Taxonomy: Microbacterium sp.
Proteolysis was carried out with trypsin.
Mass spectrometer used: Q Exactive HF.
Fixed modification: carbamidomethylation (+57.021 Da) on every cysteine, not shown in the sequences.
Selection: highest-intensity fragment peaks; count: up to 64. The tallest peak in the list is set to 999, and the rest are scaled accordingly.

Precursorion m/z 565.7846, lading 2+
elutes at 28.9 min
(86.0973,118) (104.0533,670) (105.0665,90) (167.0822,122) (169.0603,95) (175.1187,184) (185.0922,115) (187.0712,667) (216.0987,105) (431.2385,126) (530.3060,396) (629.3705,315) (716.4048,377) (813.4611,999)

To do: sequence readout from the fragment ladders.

A neutral mass of 1129.555 Da follows from the precursor at m/z 565.7846 with charge 2+.

Reading from the C-terminal end, the y series starts at water plus a proton (19.018):
y1 175.1187: +156.1009 = R
y3 431.2385: +256.1198 = a mass that would fit Q + Q
y4 530.3060: +99.0675 = V
y5 629.3705: +99.0645 = V
y6 716.4048: +87.0343 = S
y7 813.4611: +97.0563 = P
Taking the last y ion from MH+ leaves 317.10 = maybe M + W; order not shown

That gives [317.10 Da]PSVV[256.1198 Da]R; these steps do not settle the rest.

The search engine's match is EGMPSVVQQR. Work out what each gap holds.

EGM accounts for the 317.10 gap (calc. 317.105).
QQ accounts for the 256.1198 gap (calc. 256.117).
Whole peptide: calculated 1129.555 Da, measured 1129.555.

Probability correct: 99%
Fragment matches: 104.0533 (immonium M); 167.0822 (int. PS-H2O); 169.0603 (b2-H2O); 175.1187 (y1); 185.0922 (int. PS); 187.0712 (b2); 431.2385 (y3); 530.3060 (y4); 629.3705 (y5); 716.4048 (y6); 813.4611 (y7)